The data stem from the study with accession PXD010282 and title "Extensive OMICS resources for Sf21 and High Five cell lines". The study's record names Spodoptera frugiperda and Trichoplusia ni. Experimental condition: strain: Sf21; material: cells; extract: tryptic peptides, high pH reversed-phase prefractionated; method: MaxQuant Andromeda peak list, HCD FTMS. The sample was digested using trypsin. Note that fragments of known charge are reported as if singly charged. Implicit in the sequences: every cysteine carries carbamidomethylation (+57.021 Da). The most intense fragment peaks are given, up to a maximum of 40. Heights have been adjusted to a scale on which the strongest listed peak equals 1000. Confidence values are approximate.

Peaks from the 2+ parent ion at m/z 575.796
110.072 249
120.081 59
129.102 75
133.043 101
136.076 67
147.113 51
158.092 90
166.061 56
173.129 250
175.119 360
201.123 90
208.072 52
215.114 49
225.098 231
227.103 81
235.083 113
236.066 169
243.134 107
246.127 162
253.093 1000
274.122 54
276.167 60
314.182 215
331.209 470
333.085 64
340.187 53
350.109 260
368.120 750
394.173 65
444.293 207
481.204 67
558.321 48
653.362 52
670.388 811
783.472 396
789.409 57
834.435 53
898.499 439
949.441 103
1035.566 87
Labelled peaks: 175.119 y1, 331.209 y3, 444.293 y4, 670.388 y6, 783.472 y7, 898.499 y8, 1035.566 y9, 253.093 b2, 368.120 b3, 481.204 b4, 158.092 y1-NH3, 314.182 y3-NH3, 653.362 y6-NH3, 235.083 b2-H2O, 350.109 b3-H2O, 225.098 a2, 227.103 internal PE, 243.134 internal EL, 340.187 internal LPE, 110.072 imm H
Top candidate: DHDLPELGVR, probability 99%
PTMs: none
Formula: C49H79N15O17
Monoisotopic mass: 1149.5778 Da
Explained intensity: 78%
Measured neutral mass: 1149.577 Da
Order taken from the database: P5-E6, G8-V9